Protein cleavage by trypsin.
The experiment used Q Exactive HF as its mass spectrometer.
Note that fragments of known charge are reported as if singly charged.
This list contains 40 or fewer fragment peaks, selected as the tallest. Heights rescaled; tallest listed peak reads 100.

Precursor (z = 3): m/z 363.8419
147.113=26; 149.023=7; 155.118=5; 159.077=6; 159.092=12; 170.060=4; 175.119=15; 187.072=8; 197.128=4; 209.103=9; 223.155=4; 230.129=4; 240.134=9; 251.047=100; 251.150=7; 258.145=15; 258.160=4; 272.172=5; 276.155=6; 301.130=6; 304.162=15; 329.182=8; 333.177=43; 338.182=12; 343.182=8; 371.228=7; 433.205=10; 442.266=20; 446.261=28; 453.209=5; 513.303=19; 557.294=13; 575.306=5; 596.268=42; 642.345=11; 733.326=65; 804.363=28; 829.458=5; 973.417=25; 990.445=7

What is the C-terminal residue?
Arginine, R.

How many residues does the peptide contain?
The peptide has 8 residues.

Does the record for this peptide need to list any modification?
No.

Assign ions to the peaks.
175.119: y1 +R, 304.162: y2 +E, 433.205: y3 +E, 596.268: y4 +Y, 733.326: y5 +H, 804.363: y6 +A, 990.445: y7 +W, 973.417: y7-17, 258.160: a2, 159.092: Imm-W

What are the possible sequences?
VWAHYEER (confident, 99%)

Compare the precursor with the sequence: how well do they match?
The error is -0.1 ppm relative to the theoretical m/z of 363.8419.